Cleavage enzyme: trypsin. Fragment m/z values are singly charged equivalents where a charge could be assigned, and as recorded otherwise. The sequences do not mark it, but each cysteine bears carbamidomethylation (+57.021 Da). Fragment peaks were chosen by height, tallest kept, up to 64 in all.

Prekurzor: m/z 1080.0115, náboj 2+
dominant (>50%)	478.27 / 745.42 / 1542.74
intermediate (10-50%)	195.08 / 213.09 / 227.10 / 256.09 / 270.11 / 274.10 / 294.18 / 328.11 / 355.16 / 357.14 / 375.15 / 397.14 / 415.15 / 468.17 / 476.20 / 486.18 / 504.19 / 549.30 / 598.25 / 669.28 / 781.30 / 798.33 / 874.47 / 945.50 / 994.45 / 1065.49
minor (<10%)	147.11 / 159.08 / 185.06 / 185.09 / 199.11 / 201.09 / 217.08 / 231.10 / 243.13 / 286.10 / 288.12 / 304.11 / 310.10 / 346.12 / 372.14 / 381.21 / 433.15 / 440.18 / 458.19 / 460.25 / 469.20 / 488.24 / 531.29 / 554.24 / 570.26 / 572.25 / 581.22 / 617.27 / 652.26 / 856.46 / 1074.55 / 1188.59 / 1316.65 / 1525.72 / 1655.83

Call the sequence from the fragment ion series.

The precursor appears at m/z 1080.0115 with charge 2+; its neutral mass is 2158.008 Da.

From a start of water plus a proton (19.018), the y ions read from the C-terminal end:
y1 147.11: +128.09 = K
y2 294.18: +147.07 = F
y3 381.21: +87.03 = S
y4 478.27: +97.06 = P
y5 549.30: +71.03 = A
y7 745.42: +196.12 = a gap, perhaps P + V
y8 874.47: +129.05 = E
y9 945.50: +71.03 = A
y10 1074.55: +129.05 = E
y11 1188.59: +114.04 = N
y12 1316.65: +128.06 = Q
y14 1542.74: +226.09 = a gap, perhaps E + P
y15 1655.83: +113.09 = L/I
What is left from the last y ion to MH+: 503.19 = an unresolved gap

b series (read from the N-terminus; start 1.007, a proton):
b2 231.10: +230.09 = a gap, perhaps E + T, or M + V
b3 346.12: +115.02 = D
b4 433.15: +87.03 = S
b5 504.19: +71.04 = A
b6 617.27: +113.08 = L/I

Result: (230.09 Da)DSAL(226.09 Da)QNEAE(196.12 Da)APSFK, incomplete where a mass is shown. Leu and Ile weigh the same, so both are written L.

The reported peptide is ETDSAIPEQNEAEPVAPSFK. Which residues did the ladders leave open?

The gap of 230.09 is ET, calculated 230.090.
The gap of 226.09 is PE, calculated 226.095.
The gap of 196.12 is PV, calculated 196.121.
The whole peptide comes to 2158.007 Da, against 2158.008 measured.

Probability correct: 0.99
Ions assigned:
147.11,y1
294.18,y2
381.21,y3
478.27,y4
549.30,y5
745.42,y7
874.47,y8
945.50,y9
1074.55,y10
1188.59,y11
1316.65,y12
1542.74,y14
1655.83,y15
231.10,b2
346.12,b3
433.15,b4
504.19,b5
617.27,b6
460.25,y4-H2O
531.29,y5-H2O
856.46,y8-H2O
1525.72,y14-NH3
213.09,b2-H2O
328.11,b3-H2O
415.15,b4-H2O
486.18,b5-H2O
476.20,a5
159.08,int. SA
185.09,int. PS
199.11,int. PE-CO
201.09,int. EA
217.08,int. TD
227.10,int. PE
256.09,int. DSA-H2O
274.10,int. DSA
286.10,int. TDS-H2O
304.11,int. TDS
355.16,int. PEQ
375.15,int. TDSA
469.20,int. PEQN
598.25,int. PEQNE
669.28,int. PEQNEA